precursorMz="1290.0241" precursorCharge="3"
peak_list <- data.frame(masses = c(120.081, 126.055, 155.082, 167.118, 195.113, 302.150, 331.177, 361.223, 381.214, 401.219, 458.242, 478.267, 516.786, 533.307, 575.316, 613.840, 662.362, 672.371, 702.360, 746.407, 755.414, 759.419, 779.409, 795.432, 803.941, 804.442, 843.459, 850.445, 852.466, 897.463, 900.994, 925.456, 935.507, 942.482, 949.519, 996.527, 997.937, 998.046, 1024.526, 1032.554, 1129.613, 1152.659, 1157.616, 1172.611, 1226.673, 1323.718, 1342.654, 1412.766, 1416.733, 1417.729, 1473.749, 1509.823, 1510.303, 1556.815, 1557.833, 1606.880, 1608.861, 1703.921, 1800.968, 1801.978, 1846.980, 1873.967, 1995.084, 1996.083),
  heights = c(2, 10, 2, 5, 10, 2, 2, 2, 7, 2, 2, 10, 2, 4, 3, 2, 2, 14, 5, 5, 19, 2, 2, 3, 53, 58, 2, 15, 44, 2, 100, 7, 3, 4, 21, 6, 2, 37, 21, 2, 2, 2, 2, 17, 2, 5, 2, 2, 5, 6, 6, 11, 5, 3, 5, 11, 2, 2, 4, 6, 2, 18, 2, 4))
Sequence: GPYPPGPLAPPQPFGPGFVPPPPPPPYGPGRIPPPPPAP
Confidence: 90%
PTMs: none
Calculated monoisotopic mass: 3867.0341 Da
Mass error: +4.2 ppm
Share of listed intensity explained: 82%
Bond coverage: 18 of 38
Species: Homo sapiens
Precursor neutral mass: 3867.050 Da
Residues the ladder does not order: G1-P2, Y3-L8, P10-Q12, P13-F14, P16-V19, P26-Y27, G28-I32, P36-P39
Peak annotations: immonium F 120.081; b2 155.082; PP-CO internal 167.118; PP internal 195.113; PFG internal 302.150; y4 381.214; PGFV internal 401.219; y5 478.267; PPGPLA internal 533.307; y6 575.316; y7 672.371; y15^2 755.414; b8 779.409; y16-NH3^2 795.432; y16^2 803.941; y16^2+i 804.442; b9 850.445; y17^2 852.466; y18^2 900.994; y19^2 949.519; y20^2 998.046; y12 1152.659; b12 1172.611; y25^2 1226.673; y14 1412.766; b14 1416.733; b14+i 1417.729; b15 1473.749; y15 1509.823; y16 1606.880; y17 1703.921; y18 1800.968; y18+i 1801.978; b19 1873.967; y20 1995.084; y20+i 1996.083

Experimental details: organism=Homo sapiens. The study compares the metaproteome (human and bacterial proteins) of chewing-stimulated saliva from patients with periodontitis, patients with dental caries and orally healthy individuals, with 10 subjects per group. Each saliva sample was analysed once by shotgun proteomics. The sample: material: stimulated saliva; extract: LysC and trypsin digest; method: nano-LC C18 reversed phase, Q Exactive HF, top12 DDA HCD. Fragment ions were generated by HCD.